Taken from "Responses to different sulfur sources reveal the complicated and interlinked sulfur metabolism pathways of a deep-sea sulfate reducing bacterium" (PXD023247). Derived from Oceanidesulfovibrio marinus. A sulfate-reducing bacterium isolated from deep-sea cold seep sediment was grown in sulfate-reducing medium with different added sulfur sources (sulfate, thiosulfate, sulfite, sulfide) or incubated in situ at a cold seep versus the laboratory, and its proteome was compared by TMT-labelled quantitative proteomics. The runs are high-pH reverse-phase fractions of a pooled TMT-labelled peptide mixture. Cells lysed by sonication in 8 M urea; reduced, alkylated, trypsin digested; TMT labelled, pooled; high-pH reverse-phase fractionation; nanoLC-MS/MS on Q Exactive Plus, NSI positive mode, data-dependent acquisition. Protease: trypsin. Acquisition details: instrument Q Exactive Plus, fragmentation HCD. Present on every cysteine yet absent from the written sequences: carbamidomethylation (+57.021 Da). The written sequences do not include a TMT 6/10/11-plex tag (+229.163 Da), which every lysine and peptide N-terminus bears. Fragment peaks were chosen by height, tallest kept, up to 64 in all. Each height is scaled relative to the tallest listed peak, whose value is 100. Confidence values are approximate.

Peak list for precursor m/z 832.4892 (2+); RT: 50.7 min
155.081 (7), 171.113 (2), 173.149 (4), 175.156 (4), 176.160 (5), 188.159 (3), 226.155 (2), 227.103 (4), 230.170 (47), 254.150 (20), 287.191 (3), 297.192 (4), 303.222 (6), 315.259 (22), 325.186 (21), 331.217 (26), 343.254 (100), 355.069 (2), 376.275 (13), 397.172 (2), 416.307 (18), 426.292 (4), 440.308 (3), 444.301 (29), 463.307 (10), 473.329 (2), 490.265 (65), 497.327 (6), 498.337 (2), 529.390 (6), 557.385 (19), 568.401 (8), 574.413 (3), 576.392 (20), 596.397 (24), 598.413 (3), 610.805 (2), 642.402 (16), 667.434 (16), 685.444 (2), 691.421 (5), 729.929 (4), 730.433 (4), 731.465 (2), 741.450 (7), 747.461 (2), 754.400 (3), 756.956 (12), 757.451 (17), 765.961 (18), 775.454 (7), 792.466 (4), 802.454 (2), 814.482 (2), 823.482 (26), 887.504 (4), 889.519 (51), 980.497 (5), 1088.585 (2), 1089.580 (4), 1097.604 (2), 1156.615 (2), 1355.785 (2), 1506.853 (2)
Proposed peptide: TILW(diox)PTDLSK
Estimated confidence: 90%
PTMs: dioxidation on W4; Elemental formula: C71[13C]8H128N14[15N]2O22; Theoretical neutral mass: 1662.9598 Da; Share of listed intensity explained: 42%; Bonds covered: 9 of 9; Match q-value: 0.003; From protein: Universal stress protein (DQK91_15740, A0A6P1ZDY6); Neutral mass: 1662.964 Da; Stretches of unproven order: none
Peak assignments: tag ion at 230.17; a1 at 303.22; b1 at 331.22; y1 at 376.28; a2 at 416.31; b2-H2O at 426.29; b2 at 444.30; y2 at 463.31; a3 at 529.39; b3 at 557.39; y3 at 576.39; y4 at 691.42; a4 at 747.46; b4-H2O at 757.45; b4 at 775.45; y5 at 792.47; precursor-H2O++ at 823.48; y6 at 889.52; b7 at 1088.59; y7-H2O at 1089.58